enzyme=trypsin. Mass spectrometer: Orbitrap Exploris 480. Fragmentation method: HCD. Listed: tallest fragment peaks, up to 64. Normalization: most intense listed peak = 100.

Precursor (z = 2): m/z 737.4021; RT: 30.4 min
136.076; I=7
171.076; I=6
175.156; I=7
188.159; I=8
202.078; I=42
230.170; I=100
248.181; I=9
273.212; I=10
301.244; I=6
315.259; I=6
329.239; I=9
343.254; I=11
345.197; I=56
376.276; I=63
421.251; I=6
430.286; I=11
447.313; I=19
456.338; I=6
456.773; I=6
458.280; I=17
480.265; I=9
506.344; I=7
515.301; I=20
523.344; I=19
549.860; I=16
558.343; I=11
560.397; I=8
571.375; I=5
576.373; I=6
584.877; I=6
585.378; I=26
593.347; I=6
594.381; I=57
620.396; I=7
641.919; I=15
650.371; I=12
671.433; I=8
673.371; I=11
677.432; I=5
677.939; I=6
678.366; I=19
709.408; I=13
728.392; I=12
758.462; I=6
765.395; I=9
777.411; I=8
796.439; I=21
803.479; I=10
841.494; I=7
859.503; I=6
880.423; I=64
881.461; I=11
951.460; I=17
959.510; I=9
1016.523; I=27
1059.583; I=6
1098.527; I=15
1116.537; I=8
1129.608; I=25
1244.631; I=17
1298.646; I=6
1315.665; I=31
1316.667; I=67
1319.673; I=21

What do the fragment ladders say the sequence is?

From precursor m/z 737.4021 and charge 2+, the neutral mass comes to 1472.790 Da.

We read the y series from the C-terminus, starting from water plus a proton (19.018):
y1 376.276: +357.258 = K(+229.16)
y2 523.344: +147.068 = F
y3 594.381: +71.037 = A
y4 709.408: +115.027 = maybe D
y5 796.439: +87.031 = S
y6 959.510: +163.071 = Y
y7 1016.523: +57.013 = G
y8 1129.608: +113.085 = L/I
What is left from the last y ion to MH+: 344.19 = D with the terminal +229.16

b series, read from the N-terminus, starting from a proton (1.007):
b1 345.197: +344.190 = D with the terminal +229.16
b2 458.280: +113.083 = L/I
b3 515.301: +57.021 = G
b4 678.366: +163.065 = Y
b5 765.395: +87.029 = S
b6 880.423: +115.028 = maybe D
b7 951.460: +71.037 = A
b8 1098.527: +147.067 = F
From the last b ion up to MH+ less water: 357.26 = K(+229.16)

Together the steps give [TMT6plex]-DLGYS(115.028 Da)AFK[TMT6plex], with each open stretch written as its mass. Leu and Ile weigh the same, so both are written L.

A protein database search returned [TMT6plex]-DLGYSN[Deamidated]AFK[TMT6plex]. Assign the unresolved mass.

N[Deamidated] accounts for the 115.028 gap (calc. 115.027).
Calculated mass 1472.792 Da; observed 1472.790 Da.

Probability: 0.99
Peaks accounted for: y(1) (376.276), y(2) (523.344), y(3) (594.381), y(4) (709.408), y(5) (796.439), y(6) (959.510), y(7) (1016.523), y(8) (1129.608), b(1) (345.197), b(2) (458.280), b(3) (515.301), b(4) (678.366), b(5) (765.395), b(6) (880.423), b(7) (951.460), b(8) (1098.527), y(3)-H2O (576.373), a(2) (430.286), a(4) (650.371), precursor-H2O++ (728.392), imm Y (136.076), intact tag (230.170)